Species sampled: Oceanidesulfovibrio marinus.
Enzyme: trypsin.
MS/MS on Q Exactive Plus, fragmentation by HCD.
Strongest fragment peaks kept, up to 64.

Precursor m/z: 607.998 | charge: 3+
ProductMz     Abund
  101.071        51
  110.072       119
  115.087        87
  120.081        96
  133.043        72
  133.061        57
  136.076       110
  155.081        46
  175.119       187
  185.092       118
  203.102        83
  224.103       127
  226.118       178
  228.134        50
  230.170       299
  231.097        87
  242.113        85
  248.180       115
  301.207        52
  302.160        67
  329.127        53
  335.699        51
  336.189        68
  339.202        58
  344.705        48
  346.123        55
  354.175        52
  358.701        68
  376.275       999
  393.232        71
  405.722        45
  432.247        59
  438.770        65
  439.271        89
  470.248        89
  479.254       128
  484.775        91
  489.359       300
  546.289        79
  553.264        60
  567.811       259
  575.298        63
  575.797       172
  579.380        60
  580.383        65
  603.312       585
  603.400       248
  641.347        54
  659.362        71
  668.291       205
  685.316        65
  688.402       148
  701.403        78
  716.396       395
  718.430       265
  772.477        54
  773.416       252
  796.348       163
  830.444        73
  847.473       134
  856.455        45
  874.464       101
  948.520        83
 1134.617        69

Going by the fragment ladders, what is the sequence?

Since the precursor at m/z 607.998 has charge 3+, its neutral mass is 1820.972 Da.

y ions, from the C-terminus, starting at water plus a proton (19.018):
y1 376.275: +357.257 = K(+229.16)
y2 489.359: +113.084 = L/I
y3 603.400: +114.041 = N
y4 718.430: +115.030 = D
y5 847.473: +129.043 = E
y6 948.520: +101.047 = T
Last y ion to whole peptide (MH+): 873.46 = a stretch of undetermined residues

b-ion series, N-terminus onward, starting at 1.007 (a proton):
b1 301.207: +300.200 = A with the terminal +229.16
b2 432.247: +131.040 = M
b3 546.289: +114.042 = N
b4 603.312: +57.023 = G
b5 716.396: +113.084 = L/I
b6 773.416: +57.020 = G
b7 874.464: +101.048 = T

Sequence matched: (+229.16)-AMNGIGTTEDNLK(+229.16) (theoretical mass 1820.971 Da). Telling L from I takes more than these masses.

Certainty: secure, 99%
Fragment assignments:
y1+: 376.275
b4+: 603.312
b5+: 716.396
y2+: 489.359
whole tag: 230.170
y4+: 718.430
b6+: 773.416
y3+: 603.400
a5+: 688.402
y5+: 847.473
internal TT-H2O: 185.092
b7+: 874.464
internal TE: 231.097
y6+: 948.520
internal TT: 203.102
b3+: 546.289
y4-NH3+: 701.403
y5-NH3+: 830.444
b2+: 432.247
internal TED: 346.123
b1+: 301.207
internal NL: 228.134
b7-H2O+: 856.455